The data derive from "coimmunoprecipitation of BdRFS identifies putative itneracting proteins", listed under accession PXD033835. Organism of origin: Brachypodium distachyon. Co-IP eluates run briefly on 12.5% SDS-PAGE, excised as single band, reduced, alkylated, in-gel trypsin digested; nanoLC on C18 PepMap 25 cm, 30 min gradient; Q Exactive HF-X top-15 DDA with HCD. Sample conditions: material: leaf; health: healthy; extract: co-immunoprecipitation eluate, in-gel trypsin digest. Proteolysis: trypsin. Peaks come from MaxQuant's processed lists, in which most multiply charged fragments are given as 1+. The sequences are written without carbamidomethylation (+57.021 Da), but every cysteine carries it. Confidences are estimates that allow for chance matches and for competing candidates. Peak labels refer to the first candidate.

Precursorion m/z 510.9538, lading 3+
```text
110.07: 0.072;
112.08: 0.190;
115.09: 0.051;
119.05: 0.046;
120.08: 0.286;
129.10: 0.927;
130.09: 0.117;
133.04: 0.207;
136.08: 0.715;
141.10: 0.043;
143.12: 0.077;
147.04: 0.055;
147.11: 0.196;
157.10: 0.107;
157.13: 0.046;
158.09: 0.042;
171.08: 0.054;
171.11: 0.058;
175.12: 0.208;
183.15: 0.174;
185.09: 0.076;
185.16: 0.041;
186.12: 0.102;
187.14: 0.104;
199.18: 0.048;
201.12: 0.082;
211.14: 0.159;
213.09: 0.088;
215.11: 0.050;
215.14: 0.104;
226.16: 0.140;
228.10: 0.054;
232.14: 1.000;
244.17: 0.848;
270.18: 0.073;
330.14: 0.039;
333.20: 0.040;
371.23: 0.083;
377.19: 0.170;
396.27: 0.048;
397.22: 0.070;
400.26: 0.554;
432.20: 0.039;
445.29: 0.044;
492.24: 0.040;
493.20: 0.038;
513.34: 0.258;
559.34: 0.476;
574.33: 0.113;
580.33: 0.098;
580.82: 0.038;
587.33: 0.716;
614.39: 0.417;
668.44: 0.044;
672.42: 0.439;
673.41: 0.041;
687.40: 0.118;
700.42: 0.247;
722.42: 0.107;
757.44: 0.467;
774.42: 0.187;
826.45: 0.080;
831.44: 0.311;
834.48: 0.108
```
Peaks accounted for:
- y1 +K, 147.11
- y2 +P, 244.17
- y3 +K(fo), 400.26
- y4 +I, 513.34
- y5 +T, 614.39
- y6 +C, 774.42
- y7 +G, 831.44
- b3 +YGR, 377.19
- b5 +PL, 587.33
- b6 +L, 700.42
- b7 +G, 757.44
- y1-H2O, 129.10
- y1-NH3, 130.09
- y2-H2O, 226.16
- a5, 559.34
- a6, 672.42
- int(LG-CO), 143.12
- int(LG), 171.11
- int(PL-CO), 183.15
- int(TI-CO), 187.14
- int(PL), 211.14
- int(TI), 215.14
- int(IK(fo)), 270.18
- int(TIK(fo)), 371.23
- Imm-C(cam), 133.04
- Imm-Y, 136.08
Match: YGRPLLGCTIK(fo)PK, probability 90%
PTMs: formylation on K11
Chemical formula: C69H115N19O18S
Share of listed intensity explained: 68%
Bonds covered: 9 of 12
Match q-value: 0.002
Measured neutral mass: 1529.840 Da